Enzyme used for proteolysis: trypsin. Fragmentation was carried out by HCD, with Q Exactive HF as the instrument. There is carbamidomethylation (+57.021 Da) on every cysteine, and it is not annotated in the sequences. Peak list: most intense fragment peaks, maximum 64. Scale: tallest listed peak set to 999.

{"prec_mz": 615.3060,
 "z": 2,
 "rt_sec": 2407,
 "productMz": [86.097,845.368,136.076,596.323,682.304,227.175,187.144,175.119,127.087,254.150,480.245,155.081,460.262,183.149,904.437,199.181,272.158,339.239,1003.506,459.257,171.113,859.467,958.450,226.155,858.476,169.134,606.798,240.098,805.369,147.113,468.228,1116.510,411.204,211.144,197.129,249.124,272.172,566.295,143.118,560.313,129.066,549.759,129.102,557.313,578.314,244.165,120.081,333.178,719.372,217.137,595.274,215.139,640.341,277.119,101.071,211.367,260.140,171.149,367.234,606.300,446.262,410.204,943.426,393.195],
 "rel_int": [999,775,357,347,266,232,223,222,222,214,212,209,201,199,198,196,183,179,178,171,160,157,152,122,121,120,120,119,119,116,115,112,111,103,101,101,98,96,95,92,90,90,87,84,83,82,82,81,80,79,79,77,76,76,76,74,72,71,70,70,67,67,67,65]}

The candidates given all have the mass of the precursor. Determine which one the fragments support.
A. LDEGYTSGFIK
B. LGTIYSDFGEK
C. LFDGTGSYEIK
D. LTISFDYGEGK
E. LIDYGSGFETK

Candidate B: LGTIYSDFGEK. Match counts for b and y ions: 2 for A, 9 for B, 2 for C, 4 for D and 3 for E.

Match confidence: confident
Peak assignments: 86.097 imm(L/I), 845.368 y7, 136.076 imm(Y), 682.304 y6, 187.144 int TI-CO, 254.150 b3-H2O, 480.245 y4, 272.158 b3, 171.113 b2, 958.450 y8, 606.798 precursor-NH3(2+), 147.113 y1, 197.129 int TI-H2O, 143.118 a2, 549.759 y10-H2O(2+), 129.102 y1-H2O, 244.165 a3, 120.081 imm(F), 333.178 y3, 595.274 y5, 215.139 int TI, 367.234 b4-H2O, 606.300 precursor-H2O(2+)